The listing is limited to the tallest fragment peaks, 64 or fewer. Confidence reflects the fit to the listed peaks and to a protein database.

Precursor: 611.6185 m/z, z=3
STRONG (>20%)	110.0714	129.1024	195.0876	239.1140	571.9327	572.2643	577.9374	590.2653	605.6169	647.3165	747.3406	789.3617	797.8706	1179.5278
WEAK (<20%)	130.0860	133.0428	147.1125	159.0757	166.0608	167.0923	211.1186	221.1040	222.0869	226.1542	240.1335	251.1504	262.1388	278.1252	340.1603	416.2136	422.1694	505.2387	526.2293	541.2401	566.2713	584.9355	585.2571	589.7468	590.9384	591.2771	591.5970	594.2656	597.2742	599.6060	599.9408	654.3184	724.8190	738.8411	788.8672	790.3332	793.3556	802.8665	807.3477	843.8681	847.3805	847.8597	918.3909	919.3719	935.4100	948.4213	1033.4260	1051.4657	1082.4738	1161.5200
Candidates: {"THTGEKPFQC[Carbamidomethyl]PKC[Carbamidomethyl]DK": 0.99}
PTMs: carbamidomethylation on C10 and carbamidomethylation on C13
Chemical formula: C77H121N23O25S2
Calculated monoisotopic mass: 1831.8345 Da
Precursor error: -0.5 ppm
Cleavages seen: 12 of 14
Neutral mass: 1831.834 Da
Residues whose order the peaks leave open: G4-E5, P11-K12
Peak annotations: 110.0714 Imm-H | 129.1024 y1-H2O | 130.0860 y1-NH3 | 133.0428 Imm-C(cam) | 147.1125 y1 | 159.0757 internal TG | 211.1186 a2 | 221.1040 b2-H2O | 226.1542 internal KP | 239.1140 b2 | 262.1388 y2 | 340.1603 b3 | 416.2136 internal TGEK | 422.1694 y3 | 505.2387 b9-NH3++ | 526.2293 b5 | 577.9374 y14+++ | 585.2571 b10-NH3++ | 590.2653 y9++ | 605.6169 precursor-H2O+++ | 647.3165 y5 | 654.3184 b6 | 747.3406 y12++ | 788.8672 y13-H2O++ | 789.3617 y13-NH3++ | 797.8706 y13++ | 807.3477 y6 | 843.8681 b14++ | 935.4100 y7 | 1082.4738 y8 | 1161.5200 y9-H2O | 1179.5278 y9

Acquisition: Experimental condition: run type: standard. Method used for fragmentation: HCD. The sample consists of synthetic peptides.